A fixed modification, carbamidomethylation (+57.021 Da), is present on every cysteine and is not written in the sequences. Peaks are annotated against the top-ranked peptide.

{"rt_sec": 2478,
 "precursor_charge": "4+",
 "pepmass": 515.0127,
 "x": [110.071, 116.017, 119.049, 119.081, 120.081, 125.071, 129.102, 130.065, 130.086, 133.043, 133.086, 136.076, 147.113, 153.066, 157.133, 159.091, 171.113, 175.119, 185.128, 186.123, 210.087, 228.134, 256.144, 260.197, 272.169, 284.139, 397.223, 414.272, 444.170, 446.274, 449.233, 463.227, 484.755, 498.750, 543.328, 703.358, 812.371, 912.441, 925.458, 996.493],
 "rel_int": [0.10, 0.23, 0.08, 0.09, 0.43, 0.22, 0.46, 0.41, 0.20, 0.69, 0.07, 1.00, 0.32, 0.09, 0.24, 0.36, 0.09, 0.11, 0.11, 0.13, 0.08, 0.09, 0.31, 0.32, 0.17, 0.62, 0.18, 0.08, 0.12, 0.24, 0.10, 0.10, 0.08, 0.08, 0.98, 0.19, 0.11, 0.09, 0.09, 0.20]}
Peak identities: {"147.11": "y1", "260.20": "y2", "446.27": "y3", "543.33": "y4", "272.17": "y4^2", "703.36": "y5", "812.37": "b6", "925.46": "b7", "463.23": "b7^2", "996.49": "b8", "498.75": "b8^2", "129.10": "y1-18", "130.09": "y1-17", "157.13": "int(LA-28)", "171.11": "int(IG)", "185.13": "int(LA)", "186.12": "int(GK)", "228.13": "int(NL)", "256.14": "int(PW-28)", "284.14": "int(PW)", "397.22": "int(PWL)", "444.17": "int(CPW)", "133.04": "immonium C(cam)", "136.08": "immonium Y", "159.09": "immonium W"}
First choice: YGKWYNLAIGSTCPWLK - confident, 99%
Calculated monoisotopic mass: 2056.0241 Da
From protein: Protein AMBP (AMBP, P02760)
Residues the ladder does not order: Y1-N6, I9-T12

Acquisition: organism=Homo sapiens. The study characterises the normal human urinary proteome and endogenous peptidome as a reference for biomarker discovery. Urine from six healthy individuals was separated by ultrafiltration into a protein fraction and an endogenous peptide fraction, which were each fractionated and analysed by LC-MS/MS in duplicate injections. Recorded for this sample: material: urine; clinical group: healthy; extract: protein fraction (ultrafiltration retentate, digested); fraction: fraction 7-9; method: LC-MS/MS, Q Exactive. Fragmentation method: HCD.